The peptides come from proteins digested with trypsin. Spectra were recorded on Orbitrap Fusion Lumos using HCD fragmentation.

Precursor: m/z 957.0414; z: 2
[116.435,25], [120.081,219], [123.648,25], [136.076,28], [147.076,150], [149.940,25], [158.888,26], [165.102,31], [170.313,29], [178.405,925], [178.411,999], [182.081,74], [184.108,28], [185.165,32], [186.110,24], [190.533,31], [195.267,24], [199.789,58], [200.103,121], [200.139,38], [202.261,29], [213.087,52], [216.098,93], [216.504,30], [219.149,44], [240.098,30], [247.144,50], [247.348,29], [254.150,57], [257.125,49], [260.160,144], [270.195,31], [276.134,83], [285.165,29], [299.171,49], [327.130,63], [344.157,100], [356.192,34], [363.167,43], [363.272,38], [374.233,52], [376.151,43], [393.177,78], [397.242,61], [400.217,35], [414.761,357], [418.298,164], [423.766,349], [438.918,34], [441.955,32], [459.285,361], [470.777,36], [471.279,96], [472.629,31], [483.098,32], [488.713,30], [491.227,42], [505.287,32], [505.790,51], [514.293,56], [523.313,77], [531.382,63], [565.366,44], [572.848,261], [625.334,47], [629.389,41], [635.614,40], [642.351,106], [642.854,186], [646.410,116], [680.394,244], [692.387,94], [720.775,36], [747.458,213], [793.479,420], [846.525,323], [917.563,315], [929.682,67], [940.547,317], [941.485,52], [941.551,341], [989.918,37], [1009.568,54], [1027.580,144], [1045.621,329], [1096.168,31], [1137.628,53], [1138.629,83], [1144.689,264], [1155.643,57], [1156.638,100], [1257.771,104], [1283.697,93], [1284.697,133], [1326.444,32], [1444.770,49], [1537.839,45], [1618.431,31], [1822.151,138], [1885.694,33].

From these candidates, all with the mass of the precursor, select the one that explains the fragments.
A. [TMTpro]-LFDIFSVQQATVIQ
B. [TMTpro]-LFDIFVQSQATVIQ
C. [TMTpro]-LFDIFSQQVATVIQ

C

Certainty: 0.99
Ions assigned: 120.081 imm(F), 147.076 y(1), 260.160 y(2), 299.171 int. QVA, 344.157 int. SQQ, 356.192 int. QQV, 363.167 int. FSQ, 400.217 int. QVAT, 418.298 b(1), 491.227 int. FSQQ, 514.293 y(5)-NH3, 565.366 b(2), 680.394 b(3), 793.479 b(4), 940.547 b(5), 941.551 b(5) isotope, 1009.568 b(6)-H2O, 1027.580 b(6), 1137.628 b(7)-H2O, 1155.643 b(7), 1283.697 b(8), 1284.697 b(8) isotope